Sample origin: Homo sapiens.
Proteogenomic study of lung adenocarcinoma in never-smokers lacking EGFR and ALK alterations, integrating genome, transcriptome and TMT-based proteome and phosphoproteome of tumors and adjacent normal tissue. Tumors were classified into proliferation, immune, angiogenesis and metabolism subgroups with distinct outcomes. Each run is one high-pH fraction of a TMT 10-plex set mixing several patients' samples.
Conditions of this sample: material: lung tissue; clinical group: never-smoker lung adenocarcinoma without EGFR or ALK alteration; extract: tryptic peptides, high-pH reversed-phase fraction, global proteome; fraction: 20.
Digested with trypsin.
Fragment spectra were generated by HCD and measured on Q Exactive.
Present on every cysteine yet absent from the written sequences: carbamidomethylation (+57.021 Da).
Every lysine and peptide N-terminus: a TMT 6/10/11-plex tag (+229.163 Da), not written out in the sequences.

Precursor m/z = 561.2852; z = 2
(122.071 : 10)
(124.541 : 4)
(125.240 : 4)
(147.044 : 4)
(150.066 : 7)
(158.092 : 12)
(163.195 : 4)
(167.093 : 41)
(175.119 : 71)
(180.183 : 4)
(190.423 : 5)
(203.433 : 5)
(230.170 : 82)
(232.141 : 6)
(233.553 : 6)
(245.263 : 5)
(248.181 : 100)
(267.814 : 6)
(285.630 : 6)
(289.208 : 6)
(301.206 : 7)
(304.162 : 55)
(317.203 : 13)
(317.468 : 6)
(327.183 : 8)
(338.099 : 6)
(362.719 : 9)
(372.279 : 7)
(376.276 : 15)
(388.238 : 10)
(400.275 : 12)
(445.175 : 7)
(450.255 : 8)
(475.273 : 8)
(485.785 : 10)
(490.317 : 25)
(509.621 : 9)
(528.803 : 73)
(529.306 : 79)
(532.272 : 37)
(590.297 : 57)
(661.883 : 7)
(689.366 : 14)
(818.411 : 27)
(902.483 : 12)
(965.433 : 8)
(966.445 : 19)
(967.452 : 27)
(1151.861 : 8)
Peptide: SASDVEER
Assignment confidence: 99%
Formula: C42[13C]4H77N12[15N]O19
Source protein: Son of sevenless homolog 1 (SOS1, Q07889)
Location: 66-73
Taxon: Homo sapiens
Neutral mass: 1120.556 Da
Residues the ladder does not order: none
Explained peaks: {"y1-NH3": 158.09, "y1": 175.12, "intact tag": 230.17, "a1": 289.21, "y2": 304.16, "b1": 317.20, "b2": 388.24, "b3": 475.27, "y4": 532.27, "b4": 590.30, "b5": 689.37, "b6": 818.41}